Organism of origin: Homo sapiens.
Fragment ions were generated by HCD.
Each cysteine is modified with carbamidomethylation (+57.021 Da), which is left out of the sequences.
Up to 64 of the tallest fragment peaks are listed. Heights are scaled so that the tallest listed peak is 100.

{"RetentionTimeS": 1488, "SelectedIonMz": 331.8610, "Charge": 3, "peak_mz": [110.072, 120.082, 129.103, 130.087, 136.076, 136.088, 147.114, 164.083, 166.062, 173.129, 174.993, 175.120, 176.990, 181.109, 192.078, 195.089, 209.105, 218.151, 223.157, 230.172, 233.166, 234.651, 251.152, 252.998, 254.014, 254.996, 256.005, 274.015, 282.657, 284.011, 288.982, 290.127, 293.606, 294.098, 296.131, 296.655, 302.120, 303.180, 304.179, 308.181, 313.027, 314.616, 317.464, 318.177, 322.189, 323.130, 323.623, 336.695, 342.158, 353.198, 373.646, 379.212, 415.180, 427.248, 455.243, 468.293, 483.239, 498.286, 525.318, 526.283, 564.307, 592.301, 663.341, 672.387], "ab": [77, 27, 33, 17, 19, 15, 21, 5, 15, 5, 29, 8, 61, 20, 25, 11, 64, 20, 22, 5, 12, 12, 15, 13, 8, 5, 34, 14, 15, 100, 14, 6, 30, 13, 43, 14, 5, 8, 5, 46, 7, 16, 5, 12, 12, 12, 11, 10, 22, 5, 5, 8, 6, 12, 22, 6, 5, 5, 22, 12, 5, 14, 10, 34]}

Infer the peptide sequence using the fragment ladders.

Precursor at m/z 331.8610 and 3+, hence neutral mass 992.561 Da.

With water plus a proton (19.018) as the starting point, the y ladder from the C-terminus reads:
y1 147.114: +128.096 = K
y2 218.151: +71.037 = A
y4 468.293: +250.142 = a gap that fits H + L/I (order open)
y5 525.318: +57.025 = G
y6 672.387: +147.069 = F
Interval from the last y ion to the full peptide (MH+): 321.18 = an unresolved gap

b ladder, starting at 1.007 for a proton, read from the N-terminus:
b2 209.105: +208.098 = a gap that fits A + H (order open)
b3 322.189: +113.084 = L/I
b5 526.283: +204.094 = a gap that fits F + G (order open)
b6 663.341: +137.058 = H
Step from the final b ion to the whole peptide (MH+ - H2O): 312.22 = tentatively R + R

The complement of y 218.151 lies 113.08 from b 663.341: L/I

Sequence with mass gaps: {208.098}LFGHLAK. I and L are not distinguished.

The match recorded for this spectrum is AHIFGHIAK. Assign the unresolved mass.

208.098 Da is AH, whose residues add up to 208.096.
The whole peptide comes to 992.556 Da, against 992.561 measured.

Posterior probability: 0.99
Fragment assignments: 110.072 -> H immonium, 120.082 -> F immonium, 129.103 -> y1-H2O, 130.087 -> y1-NH3, 147.114 -> y1, 181.109 -> a2, 209.105 -> b2, 218.151 -> y2, 234.651 -> y4(2+), 304.179 -> b3-H2O, 308.181 -> y8(3+), 322.189 -> b3, 336.695 -> y6(2+), 342.158 -> int. FGH, 379.212 -> int. GHIA, 455.243 -> int. HIFG, 468.293 -> y4, 498.286 -> a5, 525.318 -> y5, 526.283 -> b5, 663.341 -> b6, 672.387 -> y6